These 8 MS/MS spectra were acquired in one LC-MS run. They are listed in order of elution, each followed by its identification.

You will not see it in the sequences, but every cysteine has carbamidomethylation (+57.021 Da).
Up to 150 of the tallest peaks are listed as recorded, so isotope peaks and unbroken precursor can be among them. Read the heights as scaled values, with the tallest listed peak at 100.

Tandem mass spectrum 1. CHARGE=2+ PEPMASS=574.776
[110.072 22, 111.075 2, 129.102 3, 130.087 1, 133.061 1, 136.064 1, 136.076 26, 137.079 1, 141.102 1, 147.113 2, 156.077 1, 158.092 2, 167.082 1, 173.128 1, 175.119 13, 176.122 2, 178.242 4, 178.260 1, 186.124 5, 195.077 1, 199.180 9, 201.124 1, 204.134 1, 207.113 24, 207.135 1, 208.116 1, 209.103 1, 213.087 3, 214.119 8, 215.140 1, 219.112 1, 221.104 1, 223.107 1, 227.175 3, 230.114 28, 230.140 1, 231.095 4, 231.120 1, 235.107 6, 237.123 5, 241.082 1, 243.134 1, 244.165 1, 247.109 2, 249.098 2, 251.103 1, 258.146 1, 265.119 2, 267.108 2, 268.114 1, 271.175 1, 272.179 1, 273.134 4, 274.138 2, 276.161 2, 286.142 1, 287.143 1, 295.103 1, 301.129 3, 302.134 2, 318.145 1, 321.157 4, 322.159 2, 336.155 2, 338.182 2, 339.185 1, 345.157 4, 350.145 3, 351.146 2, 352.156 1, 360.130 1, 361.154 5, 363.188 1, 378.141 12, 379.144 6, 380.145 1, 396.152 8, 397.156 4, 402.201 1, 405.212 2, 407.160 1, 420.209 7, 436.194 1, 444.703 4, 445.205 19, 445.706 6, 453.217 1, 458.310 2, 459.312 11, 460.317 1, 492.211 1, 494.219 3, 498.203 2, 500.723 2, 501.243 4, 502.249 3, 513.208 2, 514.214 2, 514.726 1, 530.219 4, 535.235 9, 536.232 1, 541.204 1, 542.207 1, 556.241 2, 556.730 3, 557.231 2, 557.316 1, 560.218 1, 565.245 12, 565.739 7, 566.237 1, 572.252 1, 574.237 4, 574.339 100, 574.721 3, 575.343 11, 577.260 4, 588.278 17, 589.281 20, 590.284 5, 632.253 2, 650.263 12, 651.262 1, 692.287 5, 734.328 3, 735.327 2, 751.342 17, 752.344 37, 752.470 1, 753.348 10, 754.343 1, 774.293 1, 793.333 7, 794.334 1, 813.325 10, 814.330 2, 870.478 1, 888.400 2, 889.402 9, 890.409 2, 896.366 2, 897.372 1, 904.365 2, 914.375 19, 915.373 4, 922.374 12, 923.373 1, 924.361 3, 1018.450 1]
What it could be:
- LIETDGDETR (90%)
Mods: none | Share of listed intensity explained: 9% | Measured neutral mass: 1147.537 Da | Residues whose order the peaks leave open: G6-D7, E8-T9
Peak identities:
mz,ion
158.092,y1-NH3+
175.119,y1+
176.122,y1+ M+1
199.180,a2+
227.175,b2+
405.212,y3+
577.260,y5+
692.287,y6+
793.333,y7+
794.334,y7+ M+1
904.365,y8-H2O+
922.374,y8+
923.373,y8+ M+1

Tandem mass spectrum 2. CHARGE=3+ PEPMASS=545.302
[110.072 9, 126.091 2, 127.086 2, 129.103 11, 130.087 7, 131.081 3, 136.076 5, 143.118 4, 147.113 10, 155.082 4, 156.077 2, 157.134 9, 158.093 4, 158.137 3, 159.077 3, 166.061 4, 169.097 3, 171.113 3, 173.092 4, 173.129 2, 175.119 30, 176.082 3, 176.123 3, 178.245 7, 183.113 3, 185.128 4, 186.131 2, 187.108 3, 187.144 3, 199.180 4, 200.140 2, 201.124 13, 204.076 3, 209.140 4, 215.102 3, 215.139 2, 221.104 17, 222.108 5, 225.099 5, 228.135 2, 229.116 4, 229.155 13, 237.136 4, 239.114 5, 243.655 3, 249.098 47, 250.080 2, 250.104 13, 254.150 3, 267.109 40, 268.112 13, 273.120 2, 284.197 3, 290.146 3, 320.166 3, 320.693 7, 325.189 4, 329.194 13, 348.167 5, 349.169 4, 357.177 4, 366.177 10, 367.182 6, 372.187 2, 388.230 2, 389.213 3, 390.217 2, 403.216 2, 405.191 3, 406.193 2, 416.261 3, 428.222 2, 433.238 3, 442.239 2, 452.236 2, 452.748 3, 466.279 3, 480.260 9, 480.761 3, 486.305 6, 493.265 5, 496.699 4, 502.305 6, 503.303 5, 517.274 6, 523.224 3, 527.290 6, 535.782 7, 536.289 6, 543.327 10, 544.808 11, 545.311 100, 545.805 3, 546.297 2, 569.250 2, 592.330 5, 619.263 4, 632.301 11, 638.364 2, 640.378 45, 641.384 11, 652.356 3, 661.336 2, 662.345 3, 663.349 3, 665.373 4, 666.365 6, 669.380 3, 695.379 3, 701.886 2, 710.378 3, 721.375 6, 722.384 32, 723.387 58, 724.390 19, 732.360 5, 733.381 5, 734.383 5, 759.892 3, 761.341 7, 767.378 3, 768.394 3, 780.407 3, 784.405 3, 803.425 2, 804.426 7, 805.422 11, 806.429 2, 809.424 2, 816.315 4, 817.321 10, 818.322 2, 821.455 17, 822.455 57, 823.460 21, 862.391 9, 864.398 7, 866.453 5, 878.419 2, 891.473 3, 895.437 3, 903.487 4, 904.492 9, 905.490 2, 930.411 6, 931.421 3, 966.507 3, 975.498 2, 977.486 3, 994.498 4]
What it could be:
- VDGRPIGNGQPGPITR (90%)
Mods: none | Share of listed intensity explained: 14% | Measured neutral mass: 1632.884 Da | Residues whose order the peaks leave open: V1-D2, G3-R4, P5-I6, P13-T15
Peak identities:
mz,ion
158.093,y1-NH3+
175.119,y1+
176.123,y1+ M+1
187.108,a2+
215.102,b2+
243.655,y4++
320.693,y6++
428.222,b4+
486.305,y4+
543.327,y5+
638.364,b6+
640.378,y6+
641.384,y6+ M+1
695.379,b7+
701.886,y14-NH3++
721.375,b15-H2O++
809.424,b8+
866.453,b9+
966.507,a10+
977.486,b10-NH3+
994.498,b10+
Probably co-isolated: EHVGYIVDR [z=2] - b2+ 267.109, y2+ 290.146, b3+ 366.177, y3+ 389.213, y6+ 722.384, y7+ 821.455

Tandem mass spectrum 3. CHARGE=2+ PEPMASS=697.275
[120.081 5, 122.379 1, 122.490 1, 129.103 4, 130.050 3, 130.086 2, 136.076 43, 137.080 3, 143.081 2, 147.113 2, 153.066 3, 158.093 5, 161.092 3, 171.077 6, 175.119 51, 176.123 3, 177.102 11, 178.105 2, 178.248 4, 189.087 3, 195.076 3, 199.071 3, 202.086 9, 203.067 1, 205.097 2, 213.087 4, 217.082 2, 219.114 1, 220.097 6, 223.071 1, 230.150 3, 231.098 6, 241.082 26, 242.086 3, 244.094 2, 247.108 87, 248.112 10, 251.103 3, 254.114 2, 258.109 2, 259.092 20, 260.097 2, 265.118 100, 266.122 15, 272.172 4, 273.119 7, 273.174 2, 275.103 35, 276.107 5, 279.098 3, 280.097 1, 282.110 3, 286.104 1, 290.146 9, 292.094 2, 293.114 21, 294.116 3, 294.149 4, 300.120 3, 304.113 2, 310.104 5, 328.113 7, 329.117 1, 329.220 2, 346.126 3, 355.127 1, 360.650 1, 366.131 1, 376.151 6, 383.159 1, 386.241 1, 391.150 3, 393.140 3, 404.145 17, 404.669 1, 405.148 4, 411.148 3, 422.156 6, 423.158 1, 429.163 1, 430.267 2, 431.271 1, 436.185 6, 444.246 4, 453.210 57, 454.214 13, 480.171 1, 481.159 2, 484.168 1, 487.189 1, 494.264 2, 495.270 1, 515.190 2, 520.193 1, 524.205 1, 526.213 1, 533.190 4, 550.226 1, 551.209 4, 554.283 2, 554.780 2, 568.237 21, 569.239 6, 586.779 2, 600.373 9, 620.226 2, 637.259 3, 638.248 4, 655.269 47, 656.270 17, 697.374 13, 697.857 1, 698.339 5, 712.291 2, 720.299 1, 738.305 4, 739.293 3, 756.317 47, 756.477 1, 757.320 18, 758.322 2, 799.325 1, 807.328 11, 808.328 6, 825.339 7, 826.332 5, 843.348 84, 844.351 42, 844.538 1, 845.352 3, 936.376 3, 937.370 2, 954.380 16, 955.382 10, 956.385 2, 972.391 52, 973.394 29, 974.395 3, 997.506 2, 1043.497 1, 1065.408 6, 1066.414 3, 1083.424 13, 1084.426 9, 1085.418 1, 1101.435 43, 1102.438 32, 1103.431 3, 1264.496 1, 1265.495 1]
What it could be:
- EYEESTSDYDR (99%)
Mods: none | Share of listed intensity explained: 76% | Measured neutral mass: 1392.535 Da | Residues whose order the peaks leave open: none
Peak identities:
mz,ion
136.076,immonium Y
137.080,immonium Y M+1
158.093,y1-NH3+
161.092,ST-CO internal
171.077,ST-H2O internal
175.119,y1+
176.123,y1+ M+1
189.087,ST internal
199.071,ES-H2O internal
203.067,SD internal
217.082,ES internal
231.098,EE-CO internal
241.082,EE-H2O internal
242.086,EE-H2O internal M+1
251.103,DY-CO internal
259.092,EE internal
260.097,EE internal M+1
265.118,a2+
266.122,a2+ M+1
273.119,y2-NH3+
275.103,b2-H2O+
276.107,b2-H2O+ M+1
279.098,DY internal
286.104,TSD-H2O internal
290.146,y2+
293.114,b2+
294.116,b2+ M+1
304.113,TSD internal
328.113,EES-H2O internal
329.117,EES-H2O internal M+1
346.126,EES internal
366.131,SDY internal
391.150,STSD internal
404.145,b3-H2O+
405.148,b3-H2O+ M+1
422.156,b3+
423.158,b3+ M+1
436.185,y3-NH3+
453.210,y3+
454.214,y3+ M+1
481.159,SDYD internal
533.190,b4-H2O+
550.226,y4-H2O+
568.237,y4+
569.239,y4+ M+1
620.226,b5-H2O+
637.259,y5-H2O+
638.248,y5-NH3+
655.269,y5+
656.270,y5+ M+1
738.305,y6-H2O+
739.293,y6-NH3+
756.317,y6+
757.320,y6+ M+1
758.322,y6+ M+2
825.339,y7-H2O+
843.348,y7+
844.351,y7+ M+1
845.352,y7+ M+2
954.380,y8-H2O+
955.382,y8-H2O+ M+1
956.385,y8-H2O+ M+2
972.391,y8+
973.394,y8+ M+1
974.395,y8+ M+2
1083.424,y9-H2O+
1084.426,y9-H2O+ M+1
1101.435,y9+
1102.438,y9+ M+1
1103.431,y9+ M+2
1264.496,y10+
1265.495,y10+ M+1

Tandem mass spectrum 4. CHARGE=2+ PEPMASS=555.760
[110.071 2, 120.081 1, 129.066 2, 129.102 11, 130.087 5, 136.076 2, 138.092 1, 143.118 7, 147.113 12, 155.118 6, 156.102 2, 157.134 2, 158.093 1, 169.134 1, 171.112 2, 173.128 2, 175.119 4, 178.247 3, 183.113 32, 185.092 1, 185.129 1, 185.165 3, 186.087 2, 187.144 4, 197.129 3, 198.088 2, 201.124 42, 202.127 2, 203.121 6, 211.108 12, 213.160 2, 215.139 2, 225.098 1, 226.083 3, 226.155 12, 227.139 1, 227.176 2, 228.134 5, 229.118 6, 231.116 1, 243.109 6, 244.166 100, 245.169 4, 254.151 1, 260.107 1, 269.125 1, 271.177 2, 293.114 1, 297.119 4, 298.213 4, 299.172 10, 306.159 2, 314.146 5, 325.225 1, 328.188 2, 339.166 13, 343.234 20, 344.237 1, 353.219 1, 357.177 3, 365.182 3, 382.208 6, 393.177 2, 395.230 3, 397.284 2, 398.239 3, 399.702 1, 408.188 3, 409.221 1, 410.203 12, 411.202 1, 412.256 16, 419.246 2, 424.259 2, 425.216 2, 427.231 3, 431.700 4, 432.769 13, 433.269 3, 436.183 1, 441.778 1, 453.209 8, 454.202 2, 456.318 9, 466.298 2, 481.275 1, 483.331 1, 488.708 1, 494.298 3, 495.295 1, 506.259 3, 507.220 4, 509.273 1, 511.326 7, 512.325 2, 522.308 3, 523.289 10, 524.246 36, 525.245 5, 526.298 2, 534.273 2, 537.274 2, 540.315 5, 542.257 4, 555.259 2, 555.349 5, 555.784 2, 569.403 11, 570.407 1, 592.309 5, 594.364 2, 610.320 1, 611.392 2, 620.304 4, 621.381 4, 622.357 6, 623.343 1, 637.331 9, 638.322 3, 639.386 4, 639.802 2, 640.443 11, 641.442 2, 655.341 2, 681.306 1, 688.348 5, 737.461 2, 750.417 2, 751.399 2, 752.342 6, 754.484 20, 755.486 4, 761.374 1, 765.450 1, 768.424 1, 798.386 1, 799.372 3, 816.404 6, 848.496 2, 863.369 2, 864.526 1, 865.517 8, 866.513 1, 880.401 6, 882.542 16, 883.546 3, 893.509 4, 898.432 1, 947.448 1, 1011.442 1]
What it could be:
- VMQAM(+15.99)DLMR (90%)
Mods: oxidation on M5 | Share of listed intensity explained: 7% | Measured neutral mass: 1109.505 Da | Residues whose order the peaks leave open: none
Peak identities:
mz,ion
158.093,y1-NH3+
175.119,y1+
203.121,a2+
231.116,b2+
306.159,y2+
419.246,y3+
431.700,y7-H2O++
534.273,y4+
681.306,y5+
688.348,y6-CH4SO+
752.342,y6+
816.404,y7-CH4SO+
863.369,y7-NH3+
880.401,y7+
947.448,y8-CH4SO+
1011.442,y8+
Probably co-isolated: EVQNALLVPK [z=2] - y1+ 147.113, b2+ 229.118, y2+ 244.166, y3+ 343.234, b3+ 357.177, y4+ 456.318, b5+ 542.257, y5+ 569.403, y6+ 640.443, b6+ 655.341, y7+ 754.484, b7+ 768.424, y8+ 882.542

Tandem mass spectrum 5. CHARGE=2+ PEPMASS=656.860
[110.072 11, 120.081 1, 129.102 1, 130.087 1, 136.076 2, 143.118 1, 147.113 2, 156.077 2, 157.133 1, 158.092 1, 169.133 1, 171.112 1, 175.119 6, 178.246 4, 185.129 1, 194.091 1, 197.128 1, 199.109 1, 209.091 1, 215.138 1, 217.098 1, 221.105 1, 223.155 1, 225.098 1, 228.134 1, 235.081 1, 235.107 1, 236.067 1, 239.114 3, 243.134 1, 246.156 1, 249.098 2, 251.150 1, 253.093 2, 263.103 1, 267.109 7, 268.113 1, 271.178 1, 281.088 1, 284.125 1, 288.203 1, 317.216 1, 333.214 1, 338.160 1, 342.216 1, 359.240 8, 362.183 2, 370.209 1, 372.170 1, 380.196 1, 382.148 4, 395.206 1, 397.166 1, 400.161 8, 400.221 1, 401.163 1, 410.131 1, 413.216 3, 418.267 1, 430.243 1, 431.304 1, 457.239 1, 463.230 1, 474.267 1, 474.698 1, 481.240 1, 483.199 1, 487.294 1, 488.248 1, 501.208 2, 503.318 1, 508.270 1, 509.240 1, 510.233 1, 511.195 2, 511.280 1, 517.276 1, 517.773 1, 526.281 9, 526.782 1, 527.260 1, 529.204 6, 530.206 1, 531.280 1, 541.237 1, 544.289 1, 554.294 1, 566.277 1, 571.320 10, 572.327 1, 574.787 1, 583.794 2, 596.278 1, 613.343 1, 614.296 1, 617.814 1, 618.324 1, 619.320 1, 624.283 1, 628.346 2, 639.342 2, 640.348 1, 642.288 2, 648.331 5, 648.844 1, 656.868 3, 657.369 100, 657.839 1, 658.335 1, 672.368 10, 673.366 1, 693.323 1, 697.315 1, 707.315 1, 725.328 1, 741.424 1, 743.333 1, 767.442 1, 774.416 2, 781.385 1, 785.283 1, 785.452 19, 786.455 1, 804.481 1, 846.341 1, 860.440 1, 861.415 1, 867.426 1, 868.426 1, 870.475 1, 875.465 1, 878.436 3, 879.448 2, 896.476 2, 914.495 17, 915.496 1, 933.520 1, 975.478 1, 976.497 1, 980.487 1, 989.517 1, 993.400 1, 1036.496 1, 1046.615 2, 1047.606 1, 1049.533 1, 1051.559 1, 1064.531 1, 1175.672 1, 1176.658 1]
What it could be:
- HELESTLGISVK (99%)
Mods: none | Share of listed intensity explained: 12% | Taxon: Moorella thermoacetica | Measured neutral mass: 1311.705 Da | Residues whose order the peaks leave open: S10-V11
Peak identities:
mz,ion
110.072,immonium H
129.102,y1-H2O+
130.087,y1-NH3+
147.113,y1+
239.114,a2+
249.098,b2-H2O+
267.109,b2+
268.113,b2+ M+1
333.214,y3+
362.183,b3-H2O+
380.196,b3+
481.240,a4+
503.318,y5+
509.240,b4+
596.278,b5+
697.315,b6+
804.481,y8+
867.426,b8+
868.426,b8+ M+1
933.520,y9+
1046.615,y10+
1049.533,b10-H2O+
1175.672,y11+

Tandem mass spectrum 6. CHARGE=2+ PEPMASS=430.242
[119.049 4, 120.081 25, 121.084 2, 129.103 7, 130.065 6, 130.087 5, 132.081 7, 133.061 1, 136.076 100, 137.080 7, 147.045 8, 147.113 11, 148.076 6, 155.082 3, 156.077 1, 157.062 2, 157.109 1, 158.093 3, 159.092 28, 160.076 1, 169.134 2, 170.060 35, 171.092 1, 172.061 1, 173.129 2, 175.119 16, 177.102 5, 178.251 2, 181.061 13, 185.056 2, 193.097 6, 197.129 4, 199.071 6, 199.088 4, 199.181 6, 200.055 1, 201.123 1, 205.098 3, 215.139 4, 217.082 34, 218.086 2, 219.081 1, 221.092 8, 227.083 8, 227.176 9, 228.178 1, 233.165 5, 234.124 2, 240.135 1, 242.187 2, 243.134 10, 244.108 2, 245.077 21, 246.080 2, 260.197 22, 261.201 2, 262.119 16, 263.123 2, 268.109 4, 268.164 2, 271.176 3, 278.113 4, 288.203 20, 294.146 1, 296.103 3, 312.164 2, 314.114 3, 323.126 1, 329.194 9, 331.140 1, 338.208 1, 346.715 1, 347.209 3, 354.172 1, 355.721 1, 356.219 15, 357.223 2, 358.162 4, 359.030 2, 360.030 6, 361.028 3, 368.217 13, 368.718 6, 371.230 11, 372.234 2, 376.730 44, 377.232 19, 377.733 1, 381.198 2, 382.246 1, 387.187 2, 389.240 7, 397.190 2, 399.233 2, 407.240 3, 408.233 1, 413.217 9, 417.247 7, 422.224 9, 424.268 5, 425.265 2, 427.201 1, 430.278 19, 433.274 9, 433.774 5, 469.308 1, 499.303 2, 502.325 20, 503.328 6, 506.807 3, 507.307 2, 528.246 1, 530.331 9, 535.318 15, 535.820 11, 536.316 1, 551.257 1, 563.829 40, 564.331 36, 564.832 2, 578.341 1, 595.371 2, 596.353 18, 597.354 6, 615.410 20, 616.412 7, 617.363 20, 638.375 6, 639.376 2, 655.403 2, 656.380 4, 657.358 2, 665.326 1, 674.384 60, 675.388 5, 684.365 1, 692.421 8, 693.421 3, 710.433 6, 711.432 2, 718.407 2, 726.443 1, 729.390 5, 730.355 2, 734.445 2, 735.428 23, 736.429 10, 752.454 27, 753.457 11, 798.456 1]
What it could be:
- DELLEIK (99%)
Mods: none | Share of listed intensity explained: 16% | Measured neutral mass: 858.469 Da | Residues whose order the peaks leave open: D1-E2
Peak identities:
mz,ion
129.103,y1-H2O+
130.087,y1-NH3+
147.113,y1+
217.082,a2+
218.086,a2+ M+1
242.187,y2-H2O+
245.077,b2+
246.080,b2+ M+1
260.197,y2+
261.201,y2+ M+1
358.162,b3+
371.230,y3-H2O+
372.234,y3-H2O+ M+1
389.240,y3+
502.325,y4+
503.328,y4+ M+1
615.410,y5+
616.412,y5+ M+1
726.443,y6-H2O+
Probably co-isolated: WGSLEIR [z=2] - y1+ 175.119, b2+ 244.108, y2+ 288.203, b3+ 331.140, y3+ 417.247, y4+ 530.331, y5+ 617.363, y6+ 674.384

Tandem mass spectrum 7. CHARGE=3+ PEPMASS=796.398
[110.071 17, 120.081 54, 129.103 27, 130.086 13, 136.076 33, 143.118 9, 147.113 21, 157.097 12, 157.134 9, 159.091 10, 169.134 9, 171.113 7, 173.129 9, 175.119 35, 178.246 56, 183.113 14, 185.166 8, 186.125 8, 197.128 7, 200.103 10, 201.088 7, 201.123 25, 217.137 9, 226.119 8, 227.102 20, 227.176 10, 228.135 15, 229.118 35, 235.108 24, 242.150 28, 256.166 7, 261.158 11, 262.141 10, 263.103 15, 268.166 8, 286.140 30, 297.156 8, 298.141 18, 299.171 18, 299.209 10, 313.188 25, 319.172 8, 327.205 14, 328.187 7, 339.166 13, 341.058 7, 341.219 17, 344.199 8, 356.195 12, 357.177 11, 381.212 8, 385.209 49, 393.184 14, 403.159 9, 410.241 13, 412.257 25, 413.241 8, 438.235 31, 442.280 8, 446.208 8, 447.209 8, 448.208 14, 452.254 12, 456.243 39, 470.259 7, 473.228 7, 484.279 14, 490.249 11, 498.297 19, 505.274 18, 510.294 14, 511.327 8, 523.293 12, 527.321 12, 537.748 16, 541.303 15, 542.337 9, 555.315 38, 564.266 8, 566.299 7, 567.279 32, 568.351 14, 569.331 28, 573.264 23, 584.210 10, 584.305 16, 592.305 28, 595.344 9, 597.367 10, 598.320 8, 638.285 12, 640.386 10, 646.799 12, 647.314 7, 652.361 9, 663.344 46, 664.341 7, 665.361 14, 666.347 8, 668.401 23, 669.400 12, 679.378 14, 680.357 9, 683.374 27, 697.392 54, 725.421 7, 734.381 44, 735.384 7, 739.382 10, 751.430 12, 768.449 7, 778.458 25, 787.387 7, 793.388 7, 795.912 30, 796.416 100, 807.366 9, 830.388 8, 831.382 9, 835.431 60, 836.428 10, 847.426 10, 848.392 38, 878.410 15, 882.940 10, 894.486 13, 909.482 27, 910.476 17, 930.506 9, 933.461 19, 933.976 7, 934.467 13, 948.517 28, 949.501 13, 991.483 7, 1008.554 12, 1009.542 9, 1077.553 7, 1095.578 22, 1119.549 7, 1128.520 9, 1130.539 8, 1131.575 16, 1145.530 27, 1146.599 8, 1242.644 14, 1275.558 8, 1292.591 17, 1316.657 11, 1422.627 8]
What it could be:
- QHLEPGDAPEAFFLTAASSATAR (90%)
Mods: none | Share of listed intensity explained: 24% | Measured neutral mass: 2386.172 Da | Residues whose order the peaks leave open: Q1-A8, S19-A22
Peak identities:
mz,ion
110.071,immonium H
120.081,immonium F
175.119,y1+
298.141,APE internal
473.228,b9++
505.274,y5+
537.748,b10++
564.266,b11-H2O++
573.264,b11++
592.305,y6+
638.285,b12-NH3++
646.799,b12++
663.344,y7+
734.381,y8+
735.384,y8+ M+1
830.388,b8-H2O+
835.431,y9+
836.428,y9+ M+1
848.392,b8+
882.940,y18-H2O++
930.506,y10-H2O+
948.517,y10+
1095.578,y11+
1145.530,b11+
1242.644,y12+
1275.558,b12-NH3+
1292.591,b12+
1422.627,b13-NH3+

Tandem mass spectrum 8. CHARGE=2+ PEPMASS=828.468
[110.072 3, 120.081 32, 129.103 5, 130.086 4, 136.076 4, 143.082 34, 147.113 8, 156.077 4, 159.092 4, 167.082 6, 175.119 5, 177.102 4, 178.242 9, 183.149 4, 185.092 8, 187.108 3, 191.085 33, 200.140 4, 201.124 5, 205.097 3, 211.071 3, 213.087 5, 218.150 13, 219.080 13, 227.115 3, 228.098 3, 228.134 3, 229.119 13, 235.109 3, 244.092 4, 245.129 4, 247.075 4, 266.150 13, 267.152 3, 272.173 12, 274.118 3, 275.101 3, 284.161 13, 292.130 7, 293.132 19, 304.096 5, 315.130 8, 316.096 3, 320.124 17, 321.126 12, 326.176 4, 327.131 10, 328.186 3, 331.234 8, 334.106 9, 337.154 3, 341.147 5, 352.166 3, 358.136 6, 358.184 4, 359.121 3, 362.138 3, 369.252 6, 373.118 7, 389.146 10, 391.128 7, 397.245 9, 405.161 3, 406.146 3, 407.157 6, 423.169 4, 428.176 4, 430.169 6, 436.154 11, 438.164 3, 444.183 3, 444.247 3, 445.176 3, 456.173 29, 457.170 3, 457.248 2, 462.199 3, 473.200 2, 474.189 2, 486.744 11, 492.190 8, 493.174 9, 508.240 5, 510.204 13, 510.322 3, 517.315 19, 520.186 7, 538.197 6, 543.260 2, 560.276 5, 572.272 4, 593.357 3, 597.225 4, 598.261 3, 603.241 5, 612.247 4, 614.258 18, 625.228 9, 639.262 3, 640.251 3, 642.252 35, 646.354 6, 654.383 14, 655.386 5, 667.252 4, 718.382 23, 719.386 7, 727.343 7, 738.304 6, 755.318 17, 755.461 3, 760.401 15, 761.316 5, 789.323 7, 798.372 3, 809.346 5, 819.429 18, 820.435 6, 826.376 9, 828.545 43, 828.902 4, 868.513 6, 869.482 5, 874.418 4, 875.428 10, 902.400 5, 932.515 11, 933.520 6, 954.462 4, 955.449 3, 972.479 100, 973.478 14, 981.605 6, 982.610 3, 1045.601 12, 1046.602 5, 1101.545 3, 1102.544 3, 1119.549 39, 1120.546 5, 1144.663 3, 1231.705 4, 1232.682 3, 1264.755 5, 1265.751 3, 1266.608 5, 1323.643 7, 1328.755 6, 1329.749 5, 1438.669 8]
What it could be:
- IDVPSVLLTPIM(+15.99)VDK (90%)
Mods: oxidation on M12 | Share of listed intensity explained: 16% | Taxon: Moorella thermoacetica | Measured neutral mass: 1654.921 Da | Residues whose order the peaks leave open: I1-D2, P10-I11, M12-D14
Peak identities:
mz,ion
129.103,y1-H2O+
130.086,y1-NH3+
147.113,y1+
201.124,a2+
229.119,b2+
328.186,b3+
444.247,y4-CH4SO+
508.240,y4+
654.383,y6-CH4SO+
655.386,y6-CH4SO+ M+1
718.382,y6+
719.386,y6+ M+1
819.429,y7+
820.435,y7+ M+1
868.513,y8-CH4SO+
932.515,y8+
933.520,y8+ M+1
981.605,y9-CH4SO+
982.610,y9-CH4SO+ M+1
1045.601,y9+
1046.602,y9+ M+1
1144.663,y10+
1231.705,y11+
1264.755,y12-CH4SO+
1265.751,y12-CH4SO+ M+1
1328.755,y12+
1329.749,y12+ M+1

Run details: Taxonomy: Moorella thermoacetica ATCC 39073. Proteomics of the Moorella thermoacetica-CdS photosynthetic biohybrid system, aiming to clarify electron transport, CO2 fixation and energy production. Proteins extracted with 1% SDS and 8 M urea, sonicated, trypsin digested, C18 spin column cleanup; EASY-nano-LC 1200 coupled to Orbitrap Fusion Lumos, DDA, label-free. Experimental condition: strain: ATCC 39073. Proteins were subjected to digestion with trypsin. Acquired on Orbitrap Fusion Lumos with HCD.